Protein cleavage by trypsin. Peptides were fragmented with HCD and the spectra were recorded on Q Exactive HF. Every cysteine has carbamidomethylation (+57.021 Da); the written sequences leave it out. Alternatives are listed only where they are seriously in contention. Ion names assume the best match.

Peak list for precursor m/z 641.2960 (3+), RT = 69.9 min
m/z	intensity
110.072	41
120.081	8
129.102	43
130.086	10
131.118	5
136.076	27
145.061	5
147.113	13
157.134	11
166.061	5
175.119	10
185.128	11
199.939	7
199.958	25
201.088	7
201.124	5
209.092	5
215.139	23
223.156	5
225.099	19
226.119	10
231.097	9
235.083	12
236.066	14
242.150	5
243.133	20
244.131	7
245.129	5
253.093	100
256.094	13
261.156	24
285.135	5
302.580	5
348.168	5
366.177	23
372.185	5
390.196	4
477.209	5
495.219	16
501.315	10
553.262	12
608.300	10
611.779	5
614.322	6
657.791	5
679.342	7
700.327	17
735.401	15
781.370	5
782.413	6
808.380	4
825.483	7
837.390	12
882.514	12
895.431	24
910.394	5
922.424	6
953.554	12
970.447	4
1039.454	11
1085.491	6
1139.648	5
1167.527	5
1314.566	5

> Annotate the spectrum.
110.072 = imm. H; 120.081 = imm. F; 129.102 = y_1-H2O; 130.086 = y_1-NH3; 136.076 = imm. Y; 147.113 = y_1; 157.134 = internal-IA-CO; 185.128 = internal-IA; 201.088 = internal-AE; 215.139 = internal-IE-CO; 225.099 = a_2; 235.083 = b_2-H2O; 243.133 = internal-IE; 244.131 = y_2-NH3; 253.093 = b_2; 261.156 = y_2; 285.135 = internal-HF; 348.168 = b_3-H2O; 366.177 = b_3; 372.185 = y_3-H2O; 390.196 = y_3; 477.209 = b_4-H2O; 495.219 = b_4; 553.262 = y_4; 608.300 = b_5; 611.779 = b_10^2+; 657.791 = y_10^2+; 679.342 = b_6; 700.327 = y_5; 808.380 = b_7; 837.390 = y_6; 922.424 = b_8; 1085.491 = b_9; 1314.566 = y_10

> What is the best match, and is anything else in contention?
DHIEIAENYHFYENK [99%]

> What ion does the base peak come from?
m/z 253.093 is b_2: the first 2 residues (DH), charge 1+.